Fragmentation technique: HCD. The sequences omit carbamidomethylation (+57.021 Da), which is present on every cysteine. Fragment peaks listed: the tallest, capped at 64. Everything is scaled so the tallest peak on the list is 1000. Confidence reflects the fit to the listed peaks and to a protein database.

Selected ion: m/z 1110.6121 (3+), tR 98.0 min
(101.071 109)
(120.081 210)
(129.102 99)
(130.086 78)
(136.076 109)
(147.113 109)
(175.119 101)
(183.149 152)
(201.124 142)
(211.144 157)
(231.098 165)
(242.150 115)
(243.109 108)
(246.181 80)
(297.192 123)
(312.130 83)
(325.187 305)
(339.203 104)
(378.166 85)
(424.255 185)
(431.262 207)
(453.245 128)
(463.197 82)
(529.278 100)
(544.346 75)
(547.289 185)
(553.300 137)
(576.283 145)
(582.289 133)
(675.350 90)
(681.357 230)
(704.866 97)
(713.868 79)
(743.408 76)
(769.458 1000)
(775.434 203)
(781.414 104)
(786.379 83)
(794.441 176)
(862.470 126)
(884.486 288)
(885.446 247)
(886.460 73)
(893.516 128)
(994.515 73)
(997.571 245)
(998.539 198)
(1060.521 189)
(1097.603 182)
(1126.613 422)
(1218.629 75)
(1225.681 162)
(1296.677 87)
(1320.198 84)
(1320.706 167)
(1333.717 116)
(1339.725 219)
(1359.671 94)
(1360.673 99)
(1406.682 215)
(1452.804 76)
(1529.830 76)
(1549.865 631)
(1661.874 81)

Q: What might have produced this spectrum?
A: GFPGGIQEVIVNQSLLQPLNVEIDPQIGQVK
Probability: 0.99
Competing matches: none in contention

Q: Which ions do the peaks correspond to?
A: 101.071 is immonium Q; 120.081 is immonium F; 129.102 is y1-H2O; 130.086 is y1-NH3; 147.113 is y1; 183.149 is internal-PL-CO; 201.124 is internal-SL; 211.144 is internal-PL; 242.150 is internal-IQ; 243.109 is internal-NQ; 246.181 is y2; 325.187 is internal-PLN; 339.203 is internal-LQP; 424.255 is internal-PLNV; 431.262 is y4; 453.245 is internal-QPLN; 529.278 is b6; 544.346 is y5; 553.300 is internal-PLNVE; 582.289 is internal-PGGIQE; 769.458 is y7; 775.434 is y14 2+; 786.379 is b8; 884.486 is y8; 885.446 is b9; 997.571 is y9; 998.539 is b10; 1097.603 is b11; 1126.613 is y10; 1225.681 is y11; 1452.804 is y13; 1549.865 is y14

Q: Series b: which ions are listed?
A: b6, b8, b9, b10 and b11.

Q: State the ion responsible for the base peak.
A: m/z 769.458 corresponds to y7, i.e. the last 7 residues (PQIGQVK), charge 1+.